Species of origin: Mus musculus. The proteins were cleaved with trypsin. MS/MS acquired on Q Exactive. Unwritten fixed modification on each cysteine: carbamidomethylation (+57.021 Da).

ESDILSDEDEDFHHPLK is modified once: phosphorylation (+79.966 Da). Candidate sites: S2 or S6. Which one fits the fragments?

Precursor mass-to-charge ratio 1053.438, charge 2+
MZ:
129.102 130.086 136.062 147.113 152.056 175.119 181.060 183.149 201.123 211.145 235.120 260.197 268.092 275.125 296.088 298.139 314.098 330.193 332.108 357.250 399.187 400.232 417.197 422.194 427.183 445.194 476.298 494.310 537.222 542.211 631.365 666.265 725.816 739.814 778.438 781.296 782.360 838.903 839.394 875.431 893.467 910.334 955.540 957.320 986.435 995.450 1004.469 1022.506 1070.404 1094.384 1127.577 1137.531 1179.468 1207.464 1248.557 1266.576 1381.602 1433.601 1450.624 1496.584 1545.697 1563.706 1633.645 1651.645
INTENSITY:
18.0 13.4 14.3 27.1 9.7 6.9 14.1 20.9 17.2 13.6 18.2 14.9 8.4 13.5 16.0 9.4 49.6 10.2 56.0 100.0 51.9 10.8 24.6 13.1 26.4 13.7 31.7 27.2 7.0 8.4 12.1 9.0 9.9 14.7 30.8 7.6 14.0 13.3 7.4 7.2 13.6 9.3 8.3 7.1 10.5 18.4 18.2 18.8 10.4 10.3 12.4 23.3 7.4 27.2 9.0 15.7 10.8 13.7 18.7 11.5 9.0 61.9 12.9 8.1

site: S6 | peptide: ESDILS(ph)DEDEDFHHPLK. On the basis of b3 at 332.108 and b4 at 445.194, the site that fits is S6, not S2.

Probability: 0.99
Peak assignments: 357.25 -> y3, 1563.71 -> y13-H3PO4, 332.11 -> b3, 314.10 -> b3-H2O, 476.30 -> y4-H2O, 778.44 -> y6, 494.31 -> y4, 147.11 -> y1, 427.18 -> b4-H2O, 417.20 -> a4, 1137.53 -> y9, 183.15 -> PL-CO internal, 1022.51 -> y8, 1450.62 -> y12-H3PO4, 235.12 -> HP internal, 129.10 -> y1-H2O, 1266.58 -> y10, 260.20 -> y2, 782.36 -> y13-H3PO4^2, 445.19 -> b4, 893.47 -> y7, 211.15 -> PL internal, 275.13 -> HH internal, 130.09 -> y1-NH3, 838.90 -> y14-H3PO4^2, 422.19 -> FHH internal, 631.37 -> y5, 1381.60 -> y11, 725.82 -> y12-H3PO4^2, 1248.56 -> y10-H2O, 1651.65 -> b14-H3PO4, 537.22 -> DFHH internal